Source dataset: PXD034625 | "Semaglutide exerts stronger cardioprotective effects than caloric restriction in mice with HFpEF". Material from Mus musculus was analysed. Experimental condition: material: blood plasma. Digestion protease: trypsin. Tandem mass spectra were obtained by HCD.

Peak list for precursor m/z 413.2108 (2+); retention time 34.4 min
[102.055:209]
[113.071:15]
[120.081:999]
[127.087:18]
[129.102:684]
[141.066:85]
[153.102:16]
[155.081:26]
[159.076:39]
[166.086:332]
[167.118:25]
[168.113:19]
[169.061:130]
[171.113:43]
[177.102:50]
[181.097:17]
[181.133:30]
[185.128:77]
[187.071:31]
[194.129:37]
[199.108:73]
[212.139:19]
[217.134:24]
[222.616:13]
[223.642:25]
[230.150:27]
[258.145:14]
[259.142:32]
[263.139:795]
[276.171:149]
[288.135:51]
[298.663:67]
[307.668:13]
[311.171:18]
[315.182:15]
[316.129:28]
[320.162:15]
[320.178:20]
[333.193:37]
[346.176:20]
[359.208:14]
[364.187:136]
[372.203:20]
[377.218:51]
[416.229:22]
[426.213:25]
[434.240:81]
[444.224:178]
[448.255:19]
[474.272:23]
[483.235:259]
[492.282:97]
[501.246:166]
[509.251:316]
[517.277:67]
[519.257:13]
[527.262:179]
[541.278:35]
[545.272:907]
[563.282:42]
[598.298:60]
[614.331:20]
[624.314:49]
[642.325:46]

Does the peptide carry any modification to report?
None to report.

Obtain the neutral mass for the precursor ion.
Evaluating 2 × (m/z − 1.00728) gives 824.407 Da.

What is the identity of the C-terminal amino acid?
F = phenylalanine.

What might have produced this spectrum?
EGFKTPF
P(correct): 99%

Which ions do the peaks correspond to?
a1 at 102.055, immonium F at 120.081, a2 at 159.076, y1 at 166.086, b2-H2O at 169.061, int TP-CO at 171.113, int TP-H2O at 181.097, b2 at 187.071, int TP at 199.108, int KT-H2O at 212.139, b4-H2O^2 at 222.616, int KT at 230.150, y2 at 263.139, int FK at 276.171, y5-H2O^2 at 311.171, b3-H2O at 316.129, y5^2 at 320.178, int GFK at 333.193, y3-H2O at 346.176, int FKT-H2O at 359.208, y3 at 364.187, int FKT at 377.218, int GFKT at 434.240, b4-H2O at 444.224, y4-H2O at 474.272, y4 at 492.282, b5-H2O at 545.272, b5 at 563.282, b6-H2O at 642.325

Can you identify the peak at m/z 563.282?
Ion b5 is the peak at m/z 563.282: the first 5 residues (EGFKT), charge 1+.

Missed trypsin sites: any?
1, namely after K4.